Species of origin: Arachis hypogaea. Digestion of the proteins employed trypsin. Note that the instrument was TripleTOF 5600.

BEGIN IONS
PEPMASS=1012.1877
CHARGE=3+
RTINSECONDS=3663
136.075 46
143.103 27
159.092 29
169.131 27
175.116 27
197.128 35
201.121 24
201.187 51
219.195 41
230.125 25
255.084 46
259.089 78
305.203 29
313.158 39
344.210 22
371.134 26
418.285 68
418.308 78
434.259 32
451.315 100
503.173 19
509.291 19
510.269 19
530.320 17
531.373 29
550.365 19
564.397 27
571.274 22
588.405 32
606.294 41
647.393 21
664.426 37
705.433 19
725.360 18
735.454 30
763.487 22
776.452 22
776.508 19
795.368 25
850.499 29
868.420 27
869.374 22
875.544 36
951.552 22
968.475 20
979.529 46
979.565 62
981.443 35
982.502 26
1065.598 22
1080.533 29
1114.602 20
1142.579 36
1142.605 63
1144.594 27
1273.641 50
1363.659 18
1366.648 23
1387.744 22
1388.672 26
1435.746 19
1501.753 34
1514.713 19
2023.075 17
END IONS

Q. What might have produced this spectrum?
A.
1) [iTRAQ8plex]-IIGFDEYMNLVLDDAEEVNVK[iTRAQ8plex], near certain

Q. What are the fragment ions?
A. y1+ at 451.315; b7+ at 1142.605; b8+ at 1273.641; b6+ at 979.529; immonium Y at 136.075; y3+ at 664.426; b3+ at 588.405; b4+ at 735.454; b2+ at 531.373; b5+ at 850.499; y4+ at 763.487; y3-NH3+ at 647.393; a7+ at 1114.602; y10+ at 1435.746

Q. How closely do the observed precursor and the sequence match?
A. Using the theoretical m/z of 1012.2016, one obtains an error of -13.7 ppm.

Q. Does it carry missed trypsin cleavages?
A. Missed sites: 0.

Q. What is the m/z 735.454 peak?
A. At m/z 735.454 the ion is b4+, which denotes the first 4 residues (IIGF), charge 1+.

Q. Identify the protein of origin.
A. Small nuclear ribonucleoprotein E (Ahy_A02g009121, A0A445AV79), residues 43 to 63; number of other genes with the same peptide: 2.